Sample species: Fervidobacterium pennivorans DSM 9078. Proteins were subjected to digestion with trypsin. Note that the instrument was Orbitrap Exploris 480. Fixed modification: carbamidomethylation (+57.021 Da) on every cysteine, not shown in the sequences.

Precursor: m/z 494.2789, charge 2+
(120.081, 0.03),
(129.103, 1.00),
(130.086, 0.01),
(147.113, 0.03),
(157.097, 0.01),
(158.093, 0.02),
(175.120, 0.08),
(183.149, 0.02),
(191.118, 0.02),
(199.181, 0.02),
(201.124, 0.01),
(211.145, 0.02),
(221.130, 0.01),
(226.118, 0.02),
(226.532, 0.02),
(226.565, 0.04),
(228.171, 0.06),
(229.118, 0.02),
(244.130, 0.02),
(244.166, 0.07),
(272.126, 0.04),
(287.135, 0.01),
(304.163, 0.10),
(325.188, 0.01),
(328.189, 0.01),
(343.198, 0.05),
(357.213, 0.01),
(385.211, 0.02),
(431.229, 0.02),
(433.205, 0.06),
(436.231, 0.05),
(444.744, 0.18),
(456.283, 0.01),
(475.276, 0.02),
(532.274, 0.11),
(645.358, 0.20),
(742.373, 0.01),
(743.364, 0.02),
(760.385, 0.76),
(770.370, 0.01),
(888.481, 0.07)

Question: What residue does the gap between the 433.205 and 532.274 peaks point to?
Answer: Spacing 99.069 -> valine (V), residue mass 99.068.

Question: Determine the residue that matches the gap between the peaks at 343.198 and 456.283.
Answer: The gap comes to 113.085. The residue that fits is leucine or isoleucine (L/I), residue mass 113.084.

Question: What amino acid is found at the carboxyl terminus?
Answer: R, that is, arginine.

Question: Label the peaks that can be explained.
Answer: 175.120 = y1 +R; 304.163 = y2 +E; 433.205 = y3 +E; 532.274 = y4 +V; 645.358 = y5 +L; 760.385 = y6 +D; 888.481 = y7 +K; 444.744 = y7^2; 228.171 = b2 +VK; 343.198 = b3 +D; 456.283 = b4 +L; 158.093 = y1-NH3; 287.135 = y2-NH3; 742.373 = y6-H2O; 743.364 = y6-NH3; 436.231 = y7-NH3^2; 211.145 = b2-NH3; 325.188 = b3-H2O; 201.124 = internal DL-CO; 229.118 = internal DL; 244.130 = internal KD; 328.189 = internal DLV; 357.213 = internal KDL

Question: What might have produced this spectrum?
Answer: {"VKDLVEER": "confident"}

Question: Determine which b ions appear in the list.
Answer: b2, b3 and b4.

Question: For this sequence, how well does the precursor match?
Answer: The computed m/z is 494.2771; the error is therefore +3.6 ppm.

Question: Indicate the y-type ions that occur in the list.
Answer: y1, y2, y3, y4, y5, y6 and y7.